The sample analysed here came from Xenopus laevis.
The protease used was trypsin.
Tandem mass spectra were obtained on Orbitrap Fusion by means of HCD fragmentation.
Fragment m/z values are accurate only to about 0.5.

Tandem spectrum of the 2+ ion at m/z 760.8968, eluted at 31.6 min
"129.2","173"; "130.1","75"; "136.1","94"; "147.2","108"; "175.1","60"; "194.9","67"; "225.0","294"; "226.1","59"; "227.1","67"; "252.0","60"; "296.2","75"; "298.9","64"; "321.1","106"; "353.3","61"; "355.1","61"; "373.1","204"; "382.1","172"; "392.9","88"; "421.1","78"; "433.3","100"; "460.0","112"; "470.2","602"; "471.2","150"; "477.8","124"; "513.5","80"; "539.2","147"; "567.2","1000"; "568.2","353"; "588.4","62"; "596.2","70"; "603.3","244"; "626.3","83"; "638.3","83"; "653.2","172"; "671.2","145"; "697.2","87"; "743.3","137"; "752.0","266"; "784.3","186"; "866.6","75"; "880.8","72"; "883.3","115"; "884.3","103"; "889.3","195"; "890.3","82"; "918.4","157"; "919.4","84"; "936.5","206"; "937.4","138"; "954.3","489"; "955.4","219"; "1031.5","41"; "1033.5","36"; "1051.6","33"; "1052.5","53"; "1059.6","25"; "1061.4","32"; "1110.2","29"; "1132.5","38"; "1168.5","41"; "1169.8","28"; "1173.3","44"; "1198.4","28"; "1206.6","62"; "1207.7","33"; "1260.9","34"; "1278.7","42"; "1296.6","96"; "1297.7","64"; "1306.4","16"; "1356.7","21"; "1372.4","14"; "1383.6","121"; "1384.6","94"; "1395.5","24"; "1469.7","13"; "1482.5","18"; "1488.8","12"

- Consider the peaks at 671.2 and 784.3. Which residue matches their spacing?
  The spacing comes out at 113.1. That corresponds to leucine or isoleucine (L/I), residue mass 113.1.

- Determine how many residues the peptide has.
  Residue count: 14.

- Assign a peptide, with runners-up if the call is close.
  HSQNGFIVAPPPEK
Probability correct: 99%

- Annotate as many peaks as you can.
  567.2	y5+
470.2	y4+
954.3	b9+
568.2	y5+ M+1
225.0	b2+
752.0	parent-H2O++
955.4	b9+ M+1
373.1	y3+
784.3	b7+
653.2	b6-H2O+
471.2	y4+ M+1
671.2	b6+
477.8	b9++
1383.6	y13+
883.3	b8+
147.2	y1+
1296.6	y12+
1384.6	y13+ M+1
638.3	y6+
1297.7	y12+ M+1
355.1	y3-H2O+
1278.7	y12-H2O+
1168.5	y11+
1033.5	b10-H2O+
1051.6	b10+
1356.7	b13-H2O+

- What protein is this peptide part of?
  Sorting nexin-1 (XELAEV_18018086mg, A0A974HTC3), residues 246 to 259; it is shared, with other genes numbering 3.